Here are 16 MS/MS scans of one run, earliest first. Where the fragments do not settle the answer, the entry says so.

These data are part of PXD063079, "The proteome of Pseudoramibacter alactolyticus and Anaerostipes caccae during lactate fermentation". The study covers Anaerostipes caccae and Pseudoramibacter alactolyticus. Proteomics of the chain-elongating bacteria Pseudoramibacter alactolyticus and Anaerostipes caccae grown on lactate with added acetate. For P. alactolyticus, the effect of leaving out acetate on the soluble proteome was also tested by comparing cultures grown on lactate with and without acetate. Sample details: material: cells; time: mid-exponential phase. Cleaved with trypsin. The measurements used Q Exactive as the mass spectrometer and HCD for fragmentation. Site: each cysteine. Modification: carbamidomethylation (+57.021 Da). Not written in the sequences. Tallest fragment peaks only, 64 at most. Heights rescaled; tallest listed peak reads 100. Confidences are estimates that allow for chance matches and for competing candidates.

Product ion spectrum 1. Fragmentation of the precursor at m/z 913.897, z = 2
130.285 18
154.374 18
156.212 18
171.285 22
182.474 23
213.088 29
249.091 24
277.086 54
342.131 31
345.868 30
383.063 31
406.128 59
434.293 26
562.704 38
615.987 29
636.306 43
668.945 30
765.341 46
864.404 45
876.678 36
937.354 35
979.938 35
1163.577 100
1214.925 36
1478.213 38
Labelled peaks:
- y5+, 636.306
- y6+ +E, 765.341
- y7+ +V, 864.404
- y10+ +GEI, 1163.577
- b2+ +M[+15.9949]E, 277.086
- b3+ +E, 406.128
- b2-CH4SO+, 213.088
- b3-CH4SO+, 342.131
- a2+, 249.091
What it could be:
- M[+15.9949]EEEQGEIVECSIEK at M+1: 0.90
Neutral mass: 1825.779 Da (M+1 peak); Order not shown by the fragments: M1-E2, E4-Q5, G6-I8, C11-K15

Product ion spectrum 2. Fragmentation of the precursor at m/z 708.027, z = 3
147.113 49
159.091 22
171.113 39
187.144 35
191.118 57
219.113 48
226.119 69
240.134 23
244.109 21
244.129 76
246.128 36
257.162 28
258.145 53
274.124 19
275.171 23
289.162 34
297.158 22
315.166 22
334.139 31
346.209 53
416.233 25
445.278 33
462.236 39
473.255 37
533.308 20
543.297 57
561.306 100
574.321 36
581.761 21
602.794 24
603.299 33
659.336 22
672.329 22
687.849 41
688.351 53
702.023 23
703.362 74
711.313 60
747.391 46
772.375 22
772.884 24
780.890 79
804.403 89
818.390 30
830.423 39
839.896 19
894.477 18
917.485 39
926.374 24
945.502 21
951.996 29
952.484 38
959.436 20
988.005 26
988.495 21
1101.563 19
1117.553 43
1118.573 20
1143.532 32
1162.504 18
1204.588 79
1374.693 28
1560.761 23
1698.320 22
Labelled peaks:
- y1+ +K, 147.113
- y2+ +Q, 275.171
- y3+ +A, 346.209
- y4+ +V, 445.278
- y5+ +E, 574.321
- y6+ +E, 703.362
- y7++ +K, 416.233
- y8+ +N, 945.502
- y8++, 473.255
- y10+ +GD, 1117.553
- y11+ +S, 1204.588
- y11++, 602.794
- y12++ +I, 659.336
- y13+ +G, 1374.693
- y13++, 687.849
- y14+ +W, 1560.761
- y14++, 780.890
- y15++ +V, 830.423
- y16++ +K, 894.477
- y17++ +D, 951.996
- b2+ +FA, 219.113
- b3+ +D, 334.139
- b4+ +K, 462.236
- b5+ +V, 561.306
- b6+ +W, 747.391
- b7+ +G, 804.403
- b8+ +I, 917.485
- y2-H2O+, 257.162
- y2-NH3+, 258.145
- y14-NH3++, 772.375
- b5-H2O+, 543.297
- a2+, 191.118
- a5+, 533.308
- prec-NH3+++, 702.023
- internal GI, 171.113
- internal WG, 244.109
- internal DK, 244.129
- internal ADK, 315.166
- imm. W, 159.091
- y11++ isotope, 603.299
- y13++ isotope, 688.351
- y14-NH3++ isotope, 772.884
What it could be:
- FADKVWGISGDNKEEVAQK at M+1: 0.99
Neutral mass: 2121.059 Da (M+1 peak); Order not shown by the fragments: F1-A2, G10-D11

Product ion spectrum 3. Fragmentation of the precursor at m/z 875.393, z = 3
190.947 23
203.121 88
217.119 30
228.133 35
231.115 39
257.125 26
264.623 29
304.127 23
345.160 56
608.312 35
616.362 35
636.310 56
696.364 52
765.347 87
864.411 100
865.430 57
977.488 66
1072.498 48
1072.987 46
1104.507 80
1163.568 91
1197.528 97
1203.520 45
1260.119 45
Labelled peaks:
- y5+, 636.310
- y6+ +E, 765.347
- y7+ +V, 864.411
- y8+ +I, 977.488
- y10+ +GE, 1163.568
- y18++, 1104.507
- b2+ +VM, 231.115
- b3+ +N, 345.160
- b10+, 1203.520
- y18-CH4SO++, 1072.498
- a2+, 203.121
What it could be:
- VMNAPERM[+15.9949]EEEQGEIVECSIEK at M+1: 0.60
- VMNAPERM[+15.9949]EEEQ[+0.9840]GEIVECSIEK: 0.25
A deamidated peptide is hard to tell from a heavier isotope of the unmodified one.
Neutral mass: 2623.157 Da (M+1 peak)

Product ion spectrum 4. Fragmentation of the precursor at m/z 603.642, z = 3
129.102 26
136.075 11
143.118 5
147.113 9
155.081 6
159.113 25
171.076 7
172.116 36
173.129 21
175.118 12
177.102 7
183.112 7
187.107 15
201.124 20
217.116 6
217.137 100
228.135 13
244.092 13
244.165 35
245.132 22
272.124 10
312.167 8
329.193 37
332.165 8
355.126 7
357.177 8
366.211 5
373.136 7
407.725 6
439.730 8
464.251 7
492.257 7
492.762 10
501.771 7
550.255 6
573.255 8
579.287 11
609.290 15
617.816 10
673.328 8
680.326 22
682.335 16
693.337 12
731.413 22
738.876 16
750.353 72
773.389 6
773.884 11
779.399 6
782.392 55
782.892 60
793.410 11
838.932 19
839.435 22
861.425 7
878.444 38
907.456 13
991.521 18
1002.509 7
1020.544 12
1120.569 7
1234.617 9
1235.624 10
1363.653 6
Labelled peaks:
- y1+ +R, 175.118
- y3+ +PG, 329.193
- y4+ +Y, 492.257
- y5+ +S, 579.287
- y6+ +N, 693.337
- y7+ +G, 750.353
- y8+ +K, 878.444
- y8++, 439.730
- y9+ +L, 991.521
- y10+ +E, 1120.569
- y11+ +N, 1234.617
- y11++, 617.816
- y12+ +E, 1363.653
- y12++, 682.335
- y13++ +L, 738.876
- y14++ +S, 782.392
- y15++ +L, 838.932
- b2+ +ML, 245.132
- b3+ +S, 332.165
- y3-NH3+, 312.167
- y8-NH3+, 861.425
- y11-NH3++, 609.290
- y12-H2O++, 673.328
- y14-H2O++, 773.389
- y14-NH3++, 773.884
- a2+, 217.137
- internal PG, 155.081
- internal LS-CO, 173.129
- internal LS-H2O, 183.112
- internal LS, 201.124
- internal EN, 244.092
- internal ENE-H2O, 355.126
- internal LEN, 357.177
- internal ENE, 373.136
- imm. Y, 136.075
- y14++ isotope, 782.892
- y15++ isotope, 839.435
- y11+ isotope, 1235.624
What it could be:
- MLSLENELKGNSYPGR at M+1: 0.99
Neutral mass: 1807.904 Da (M+1 peak); Order not shown by the fragments: P14-G15

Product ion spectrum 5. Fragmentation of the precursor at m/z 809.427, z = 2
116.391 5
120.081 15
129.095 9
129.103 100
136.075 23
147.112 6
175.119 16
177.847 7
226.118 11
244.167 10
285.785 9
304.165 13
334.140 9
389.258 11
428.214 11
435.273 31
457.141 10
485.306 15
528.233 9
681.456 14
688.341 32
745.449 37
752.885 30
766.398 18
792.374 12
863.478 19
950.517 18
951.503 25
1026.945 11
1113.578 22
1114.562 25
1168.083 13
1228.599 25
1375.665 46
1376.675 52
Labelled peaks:
- y1+ +R, 175.119
- y3+ +FI, 435.273
- y7+, 863.478
- y8+ +S, 950.517
- y9+ +Y, 1113.578
- y10+ +D, 1228.599
- y11+ +F, 1375.665
- y11++, 688.341
- b3+ +IKF, 389.258
- imm. F, 120.081
- imm. Y, 136.075
- y11+ isotope, 1376.675
What it could be:
- IKFDYSNAKDFIR at M+1: 0.99
Neutral mass: 1616.839 Da (M+1 peak); Order not shown by the fragments: I1-K2, N7-D10, F11-I12

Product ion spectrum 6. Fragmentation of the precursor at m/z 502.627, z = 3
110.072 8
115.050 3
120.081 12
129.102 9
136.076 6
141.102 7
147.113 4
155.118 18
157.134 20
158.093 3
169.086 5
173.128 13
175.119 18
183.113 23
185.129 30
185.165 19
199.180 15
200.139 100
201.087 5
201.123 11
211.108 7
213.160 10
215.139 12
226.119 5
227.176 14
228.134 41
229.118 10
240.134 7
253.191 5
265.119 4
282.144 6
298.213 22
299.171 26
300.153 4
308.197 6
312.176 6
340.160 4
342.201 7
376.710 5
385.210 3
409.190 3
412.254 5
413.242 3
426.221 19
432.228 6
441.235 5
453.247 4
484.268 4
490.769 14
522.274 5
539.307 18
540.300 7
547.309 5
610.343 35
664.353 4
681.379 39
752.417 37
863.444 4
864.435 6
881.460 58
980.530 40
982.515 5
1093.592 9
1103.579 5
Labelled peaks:
- y1+ +R, 175.119
- y2+ +H, 312.176
- y3+ +N, 426.221
- y4+ +I, 539.307
- y5+ +A, 610.343
- y6+ +A, 681.379
- y7+ +A, 752.417
- y7++, 376.710
- y8+ +E, 881.460
- y8++, 441.235
- y9+ +V, 980.530
- y9++, 490.769
- y10++ +I, 547.309
- b2+ +NL, 228.134
- b3+ +A, 299.171
- b4+ +I, 412.254
- y1-NH3+, 158.093
- y3-NH3+, 409.190
- y4-NH3+, 522.274
- y6-NH3+, 664.353
- y8-H2O+, 863.444
- y8-NH3+, 864.435
- y8-H2O++, 432.228
- b2-NH3+, 211.108
- b3-NH3+, 282.144
- a2+, 200.139
- internal LA-CO, 157.134
- internal LA, 185.129
- internal IV-CO, 185.165
- internal II-CO, 199.180
- internal EA, 201.087
- internal VE-CO, 201.123
- internal IV, 213.160
- internal II, 227.176
- internal VE, 229.118
- internal LAI, 298.213
- internal IVE, 342.201
- internal IVEA, 413.242
- imm. H, 110.072
What it could be:
- NLAIIVEAAAINHR at M+1: 0.99
Neutral mass: 1504.859 Da (M+1 peak); Order not shown by the fragments: N1-L2

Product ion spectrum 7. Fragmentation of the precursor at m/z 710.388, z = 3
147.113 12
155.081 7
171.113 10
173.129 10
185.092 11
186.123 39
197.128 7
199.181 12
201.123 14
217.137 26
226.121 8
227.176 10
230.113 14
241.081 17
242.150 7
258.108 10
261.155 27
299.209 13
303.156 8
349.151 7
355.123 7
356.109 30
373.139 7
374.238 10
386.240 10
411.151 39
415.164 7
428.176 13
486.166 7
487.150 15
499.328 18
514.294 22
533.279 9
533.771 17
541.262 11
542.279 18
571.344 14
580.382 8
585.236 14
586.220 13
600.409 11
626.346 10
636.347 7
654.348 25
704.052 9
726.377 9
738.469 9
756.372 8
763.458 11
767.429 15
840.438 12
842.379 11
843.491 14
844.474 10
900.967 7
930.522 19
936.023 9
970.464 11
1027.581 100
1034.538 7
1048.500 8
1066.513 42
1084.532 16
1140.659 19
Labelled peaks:
- y1+ +K, 147.113
- y2+ +N, 261.155
- y3+ +I, 374.238
- y5+ +LL, 600.409
- y8+ +GGE, 843.491
- y9+ +S, 930.522
- y10+ +P, 1027.581
- y10++, 514.294
- y11+ +L, 1140.659
- y15++, 763.458
- y18++ +DMV, 936.023
- b2+ +QE, 258.108
- b3+ +D, 373.139
- b2-NH3+, 241.081
- b3-H2O+, 355.123
- b3-NH3+, 356.109
- b4-H2O+, 486.166
- b4-NH3+, 487.150
- b5-H2O+, 585.236
- b5-NH3+, 586.220
- b8-H2O+, 842.379
- b9-H2O+, 970.464
- b10-NH3+, 1084.532
- b10-H2O++, 542.279
- a2+, 230.113
- prec-H2O+++, 704.052
- internal LG, 171.113
- internal SL-CO, 173.129
- internal PS, 185.092
- internal GK, 186.123
- internal LL-CO, 199.181
- internal SL, 201.123
- internal LL, 227.176
- internal LGK, 299.209
- internal SLGK, 386.240
- internal PSGGE, 428.176
- internal PSGGEL, 541.262
What it could be:
- QEDMVSLGKLPSGGELLINK at M+1: 0.99
Neutral mass: 2128.142 Da (M+1 peak); Order not shown by the fragments: Q1-E2, M4-V5, S6-K9, G13-E15

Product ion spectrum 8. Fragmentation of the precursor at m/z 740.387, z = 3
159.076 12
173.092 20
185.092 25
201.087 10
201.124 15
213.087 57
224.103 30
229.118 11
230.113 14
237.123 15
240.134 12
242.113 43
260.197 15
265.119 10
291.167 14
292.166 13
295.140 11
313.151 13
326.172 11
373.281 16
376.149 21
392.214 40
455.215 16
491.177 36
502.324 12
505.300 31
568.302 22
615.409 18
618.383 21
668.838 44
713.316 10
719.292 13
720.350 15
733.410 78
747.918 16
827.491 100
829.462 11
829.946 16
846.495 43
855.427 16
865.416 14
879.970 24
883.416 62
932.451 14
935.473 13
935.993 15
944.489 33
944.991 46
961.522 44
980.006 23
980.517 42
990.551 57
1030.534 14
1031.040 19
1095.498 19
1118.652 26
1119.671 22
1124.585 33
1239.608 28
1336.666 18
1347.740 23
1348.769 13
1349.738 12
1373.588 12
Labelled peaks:
- y2+ +LK, 260.197
- y3+ +L, 373.281
- y4+ +E, 502.324
- y5+ +I, 615.409
- y7+ +PD, 827.491
- y8+ +Y, 990.551
- y9+ +K, 1118.652
- y11+ +TQ, 1347.740
- y12++ +F, 747.918
- y13++ +Y, 829.462
- y14++ +T, 879.970
- y15++ +E, 944.489
- y16++ +A, 980.006
- y17++ +T, 1030.534
- b2+ +GT, 159.076
- y15-H2O++, 935.473
- y15-NH3++, 935.993
- b3-H2O+, 242.113
- b4-H2O+, 313.151
- internal PDI, 326.172
- internal YPD, 376.149
- internal PDIE, 455.215
- internal PDIEL, 568.302
- y15++ isotope, 944.991
- y17++ isotope, 1031.040
What it could be:
- GTTAETYFTQKYPDIELLK at M+1: 0.99
Neutral mass: 2218.139 Da (M+1 peak); Order not shown by the fragments: G1-T2, T9-Q10, P13-D14, L18-K19

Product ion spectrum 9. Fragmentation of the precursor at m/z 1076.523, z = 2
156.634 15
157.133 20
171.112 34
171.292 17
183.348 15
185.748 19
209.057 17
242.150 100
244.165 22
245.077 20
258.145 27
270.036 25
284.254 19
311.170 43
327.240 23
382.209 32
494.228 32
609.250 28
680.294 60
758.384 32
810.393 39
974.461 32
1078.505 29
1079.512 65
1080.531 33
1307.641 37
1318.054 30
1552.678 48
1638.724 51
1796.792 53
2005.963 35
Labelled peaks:
- y4+, 494.228
- y5+ +D, 609.250
- y6+ +A, 680.294
- y10+, 1078.505
- b2+ +VA, 171.112
- b3+ +A, 242.150
- y2-H2O+, 258.145
- y10+ isotope, 1079.512
What it could be:
- VAAISASDEEVGELVADAM[+15.9949]EK at M+2: 0.90
Neutral mass: 2151.031 Da (M+2 peak); Order not shown by the fragments: V1-A2, I4-V11, G12-V15, A18-K21

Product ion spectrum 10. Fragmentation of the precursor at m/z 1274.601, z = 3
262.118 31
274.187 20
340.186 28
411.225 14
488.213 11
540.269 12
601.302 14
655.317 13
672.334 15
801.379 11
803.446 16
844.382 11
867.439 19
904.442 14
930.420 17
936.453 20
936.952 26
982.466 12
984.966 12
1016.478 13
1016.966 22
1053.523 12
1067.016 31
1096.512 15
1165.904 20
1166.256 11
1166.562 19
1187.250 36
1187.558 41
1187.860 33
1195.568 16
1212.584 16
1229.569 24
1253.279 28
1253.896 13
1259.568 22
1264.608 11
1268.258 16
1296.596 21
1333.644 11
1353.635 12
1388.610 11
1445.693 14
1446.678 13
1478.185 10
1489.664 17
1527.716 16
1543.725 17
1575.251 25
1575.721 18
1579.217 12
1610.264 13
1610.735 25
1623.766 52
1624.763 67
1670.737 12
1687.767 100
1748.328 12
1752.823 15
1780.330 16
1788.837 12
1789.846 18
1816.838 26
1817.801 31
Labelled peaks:
- y2+ +VR, 274.187
- y7+, 867.439
- y8+ +D, 982.466
- y9+ +N, 1096.512
- y10+ +Y, 1259.568
- y11+ +E, 1388.610
- y12+ +T, 1489.664
- y14+ +PT, 1687.767
- y14++, 844.382
- y15+ +E, 1816.838
- y17++ +SK, 1016.478
- y25++, 1445.693
- y28++ +AEE, 1610.264
- b2+ +FN, 262.118
- b4+ +PE, 488.213
- b5+ +L, 601.302
- b6+ +A, 672.334
- b7+ +E, 801.379
- b8+ +E, 930.420
- b11+ +GKN, 1229.569
- b16+, 1788.837
- b19++ +SKE, 1067.016
- y7-CH4SO+, 803.446
- y10-CH4SO+, 1195.568
- y14-CH4SO+, 1623.766
- y14-NH3+, 1670.737
- b6-NH3+, 655.317
- b14-NH3+, 1543.725
- b24-H2O++, 1353.635
- prec-NH3+++, 1268.258
- internal PEL, 340.186
- internal PELA, 411.225
- internal PELAE, 540.269
- y14-CH4SO+ isotope, 1624.763
- b16+ isotope, 1789.846
What it could be:
- FNPELAEEGKNPFSLDSKEPTTEYNDFIM[+15.9949]GEVR at M+2: 0.98
Neutral mass: 3820.781 Da (M+2 peak); Order not shown by the fragments: F1-N2, P3-E4, G9-N11, P12-D16, S17-K18, P20-T21, F27-E31, V32-R33

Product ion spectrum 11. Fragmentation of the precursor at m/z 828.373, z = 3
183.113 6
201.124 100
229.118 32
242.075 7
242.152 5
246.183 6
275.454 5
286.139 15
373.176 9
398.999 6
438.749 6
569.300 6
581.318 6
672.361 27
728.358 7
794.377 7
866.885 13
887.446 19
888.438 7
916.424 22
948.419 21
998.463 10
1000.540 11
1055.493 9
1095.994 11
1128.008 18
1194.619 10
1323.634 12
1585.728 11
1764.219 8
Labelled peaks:
- y2+ +VK, 246.183
- y6+, 672.361
- y8+ +NT, 887.446
- y9+ +I, 1000.540
- y10++ +H, 569.300
- y11+ +G, 1194.619
- y12+ +E, 1323.634
- y14+ +MM, 1585.728
- y15++ +M[+15.9949], 866.885
- y16++ +Y, 948.419
- b2+ +DL, 229.118
- b3+ +G, 286.139
- b4+ +S, 373.176
- y16-CH4SO++, 916.424
- a2+, 201.124
What it could be:
- DLGSDVYM[+15.9949]MMEGHINTPEEAVK at M+1: 0.70
- DLGSDVYMM[+15.9949]MEGHINTPEEAVK at M+1: 0.20
- DLGSDVYMMM[+15.9949]EGHINTPEEAVK at M+1: 0.10
The doubt is over which residue is modified.
Neutral mass: 2482.097 Da (M+1 peak)

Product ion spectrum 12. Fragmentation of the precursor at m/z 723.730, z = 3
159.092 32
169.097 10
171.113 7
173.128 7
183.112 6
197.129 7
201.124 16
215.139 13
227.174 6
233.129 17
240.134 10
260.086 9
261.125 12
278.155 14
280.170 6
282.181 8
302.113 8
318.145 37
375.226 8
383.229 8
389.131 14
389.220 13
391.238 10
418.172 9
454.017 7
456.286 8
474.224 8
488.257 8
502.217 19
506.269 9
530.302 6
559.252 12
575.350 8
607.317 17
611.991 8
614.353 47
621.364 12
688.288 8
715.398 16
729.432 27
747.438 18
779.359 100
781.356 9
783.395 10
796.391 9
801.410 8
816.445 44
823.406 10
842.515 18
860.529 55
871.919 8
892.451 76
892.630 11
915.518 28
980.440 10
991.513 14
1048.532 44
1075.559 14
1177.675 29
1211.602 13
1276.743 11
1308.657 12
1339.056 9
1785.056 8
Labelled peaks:
- y2+ +MK, 278.155
- y3+ +I, 391.238
- y4+ +D, 506.269
- y5+ +T, 607.317
- y7+ +GD, 779.359
- y8+ +I, 892.451
- y9+ +V, 991.513
- y10+ +G, 1048.532
- y11+ +Y, 1211.602
- y12+ +P, 1308.657
- b5+, 575.350
- b7+ +AT, 747.438
- b8+ +L, 860.529
- b11+ +PYG, 1177.675
- b12+ +V, 1276.743
- y2-NH3+, 261.125
- y4-H2O+, 488.257
- b7-H2O+, 729.432
- b8-H2O+, 842.515
- b14-NH3++, 715.398
- internal VA, 171.113
- internal IS-CO, 173.128
- internal TL-H2O, 197.129
- internal IS, 201.124
- internal TL, 215.139
- internal PYG, 318.145
- internal ATLP, 383.229
- internal GDTD, 389.131
- internal PYGVI, 530.302
What it could be:
- KISFVATLPYGVIGDTDIMK at M+1: 0.99
Neutral mass: 2168.168 Da (M+1 peak); Order not shown by the fragments: K1-V5, A6-T7, G14-D15, M19-K20

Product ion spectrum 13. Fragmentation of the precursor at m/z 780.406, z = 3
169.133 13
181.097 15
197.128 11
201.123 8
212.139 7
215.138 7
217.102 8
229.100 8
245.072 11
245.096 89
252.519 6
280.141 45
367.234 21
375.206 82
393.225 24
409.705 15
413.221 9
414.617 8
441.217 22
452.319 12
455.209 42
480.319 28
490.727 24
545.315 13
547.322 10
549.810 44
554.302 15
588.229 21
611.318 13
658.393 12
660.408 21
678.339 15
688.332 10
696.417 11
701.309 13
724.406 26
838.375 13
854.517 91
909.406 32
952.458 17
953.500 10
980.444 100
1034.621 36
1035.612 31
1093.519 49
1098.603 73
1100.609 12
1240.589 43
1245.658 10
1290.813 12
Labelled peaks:
- y3+ +PMK, 375.206
- y5+ +GI, 545.315
- y6+ +I, 658.393
- y8+ +PV, 854.517
- y10+ +PM[+15.9949], 1098.603
- y10++, 549.810
- y11+ +F, 1245.658
- b3+ +AAH, 280.141
- b4+ +L, 393.225
- b7+ +PGM, 678.339
- b8+ +C, 838.375
- b9+ +A, 909.406
- b9++, 455.209
- b10+ +A, 980.444
- b10++, 490.727
- b11+ +L, 1093.519
- b12+ +F, 1240.589
- internal PV-CO, 169.133
- internal PV, 197.128
- internal PM[+15.9949]-CO, 217.102
- internal PM, 229.100
- internal PM[+15.9949], 245.096
- internal PVIG, 367.234
- internal PM[+15.9949]PV, 441.217
- internal PVIGI, 480.319
- internal PM[+15.9949]PVI, 554.302
- internal PGMCAA, 588.229
- internal PM[+15.9949]PVIG, 611.318
What it could be:
- AAHLPGMCAALFPM[+15.9949]PVIGIPMK at M+1: 0.90
- AAHLPGMCAALFP[+15.9949]MPVIGIPMK at M+1: 0.05
The doubt is over which residue is modified.
Neutral mass: 2338.196 Da (M+1 peak); Order not shown by the fragments: A1-H3, P5-M7, P13-M14, P15-V16, G18-I19, P20-K22

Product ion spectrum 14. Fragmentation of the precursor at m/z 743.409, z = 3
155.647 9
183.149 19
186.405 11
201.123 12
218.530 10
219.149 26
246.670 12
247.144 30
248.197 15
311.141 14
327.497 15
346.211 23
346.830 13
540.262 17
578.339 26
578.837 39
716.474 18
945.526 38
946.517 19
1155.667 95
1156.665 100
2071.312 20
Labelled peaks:
- y8+, 945.526
- y10+ +PI, 1155.667
- y10++, 578.339
- internal VFV, 346.211
- internal PIAEE, 540.262
- y10++ isotope, 578.837
- y10+ isotope, 1156.665
What it could be:
- SSQYFVFVIPIAEELDLKK at M+2: 0.60
Neutral mass: 2227.205 Da (M+2 peak)

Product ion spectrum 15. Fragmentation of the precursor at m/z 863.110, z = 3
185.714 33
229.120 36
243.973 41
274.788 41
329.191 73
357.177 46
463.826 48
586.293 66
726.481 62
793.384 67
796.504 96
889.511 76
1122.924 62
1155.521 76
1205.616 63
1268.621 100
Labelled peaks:
- y5+, 586.293
- y10+, 1205.616
- b10+, 1155.521
- b11+ +L, 1268.621
- internal QLD, 357.177
What it could be:
- KQLDGSYFTDLIETYLLSNTHK at M+1: 0.60
Neutral mass: 2586.308 Da (M+1 peak)

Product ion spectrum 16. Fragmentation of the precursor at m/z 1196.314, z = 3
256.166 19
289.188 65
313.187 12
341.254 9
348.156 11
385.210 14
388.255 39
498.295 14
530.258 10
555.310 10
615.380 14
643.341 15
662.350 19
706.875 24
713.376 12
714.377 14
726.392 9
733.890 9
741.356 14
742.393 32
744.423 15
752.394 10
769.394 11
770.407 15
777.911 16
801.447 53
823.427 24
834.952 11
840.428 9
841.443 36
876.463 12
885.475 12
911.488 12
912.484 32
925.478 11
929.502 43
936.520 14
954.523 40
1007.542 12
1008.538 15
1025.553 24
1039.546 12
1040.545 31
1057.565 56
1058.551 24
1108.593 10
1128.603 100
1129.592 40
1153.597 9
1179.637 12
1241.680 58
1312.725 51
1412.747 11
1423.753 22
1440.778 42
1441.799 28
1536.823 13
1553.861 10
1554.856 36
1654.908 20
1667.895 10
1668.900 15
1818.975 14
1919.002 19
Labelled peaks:
- y3+ +AAK, 289.188
- y4+ +V, 388.255
- y6+ +NI, 615.380
- y7+ +E, 744.423
- y8+ +G, 801.447
- y9+ +Q, 929.502
- y10+ +Q, 1057.565
- y11+ +A, 1128.603
- y12+ +L, 1241.680
- y13+ +A, 1312.725
- y14+ +Q, 1440.778
- y15+ +L, 1553.861
- y16+ +T, 1654.908
- y18+ +TY, 1919.002
- b3+ +IAA, 256.166
- b5+ +LE, 498.295
- b6+ +G, 555.310
- b8+ +GT, 713.376
- b9+ +G, 770.407
- b10+ +A, 841.443
- b11+ +I, 954.523
- b12+ +A, 1025.553
- b17+, 1412.747
- b20+ +AAI, 1667.895
- y9-H2O+, 911.488
- y9-NH3+, 912.484
- y10-H2O+, 1039.546
- y10-NH3+, 1040.545
- y14-NH3+, 1423.753
- b9-H2O+, 752.394
- b10-H2O+, 823.427
- b11-H2O+, 936.520
- b12-H2O+, 1007.542
- b13-H2O+, 1108.593
- b14-H2O+, 1179.637
- b19-H2O+, 1536.823
- internal LQA, 313.187
- internal AALE, 385.210
- b8+ isotope, 714.377
- b12-H2O+ isotope, 1008.538
- y15+ isotope, 1554.856
- b20+ isotope, 1668.900
What it could be:
- IAALEGGTGAIATASGAAAITYTLQALAQQGENIVAAK at M+1: 0.99
Neutral mass: 3585.920 Da (M+1 peak); Order not shown by the fragments: I1-A3, L4-E5, G7-T8, T13-A17, A18-I20, T21-Y22, N33-I34, A36-K38